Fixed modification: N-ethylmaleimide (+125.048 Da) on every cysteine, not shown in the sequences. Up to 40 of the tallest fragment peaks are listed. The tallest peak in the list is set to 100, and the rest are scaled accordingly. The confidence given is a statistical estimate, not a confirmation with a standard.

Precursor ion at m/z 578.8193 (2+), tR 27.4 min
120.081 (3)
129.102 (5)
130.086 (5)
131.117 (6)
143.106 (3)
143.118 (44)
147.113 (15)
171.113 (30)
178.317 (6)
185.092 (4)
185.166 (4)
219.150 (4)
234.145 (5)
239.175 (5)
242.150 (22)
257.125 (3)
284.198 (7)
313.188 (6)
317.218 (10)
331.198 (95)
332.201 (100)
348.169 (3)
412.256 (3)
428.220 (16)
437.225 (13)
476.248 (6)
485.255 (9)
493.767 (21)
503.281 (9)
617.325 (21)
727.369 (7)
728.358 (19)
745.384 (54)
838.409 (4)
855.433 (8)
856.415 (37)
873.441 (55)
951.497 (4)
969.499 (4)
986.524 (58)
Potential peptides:
* AVIQQNGEGIK, probability 99%
Modifications: none
Formula: C49H85N15O17
Monoisotopic mass: 1155.6248 Da
Error: -0.6 ppm
Share of listed intensity explained: 65%
Neutral mass: 1155.624 Da
Assigned peaks:
120.081 (3) = ?
129.102 (5) = y1-H2O
130.086 (5) = y1-NH3
131.117 (6) = ?
143.106 (3) = ?
143.118 (44) = a2
147.113 (15) = y1
171.113 (30) = b2
178.317 (6) = ?
185.092 (4) = ?
185.166 (4) = ?
219.150 (4) = ?
234.145 (5) = ?
239.175 (5) = ?
242.150 (22) = IQ internal
257.125 (3) = QQ internal
284.198 (7) = b3
313.188 (6) = ?
317.218 (10) = y3
331.198 (95) = ?
332.201 (100) = ?
348.169 (3) = ?
412.256 (3) = b4
428.220 (16) = y8-H2O++
437.225 (13) = y8++
476.248 (6) = ?
485.255 (9) = y9-NH3++
493.767 (21) = y9++
503.281 (9) = y5
617.325 (21) = y6
727.369 (7) = y7-H2O
728.358 (19) = y7-NH3
745.384 (54) = y7
838.409 (4) = ?
855.433 (8) = y8-H2O
856.415 (37) = y8-NH3
873.441 (55) = y8
951.497 (4) = ?
969.499 (4) = y9-NH3
986.524 (58) = y9

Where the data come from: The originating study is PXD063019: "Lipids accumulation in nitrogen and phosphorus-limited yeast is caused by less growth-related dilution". Species in the dataset: Yarrowia lipolytica and Rhodotorula toruloides. Experimental condition: strain: IFO0880; material: cells; method: label-free data-dependent acquisition, Orbitrap Fusion Lumos. Protein digestion was performed with trypsin. Precursors were fragmented using HCD.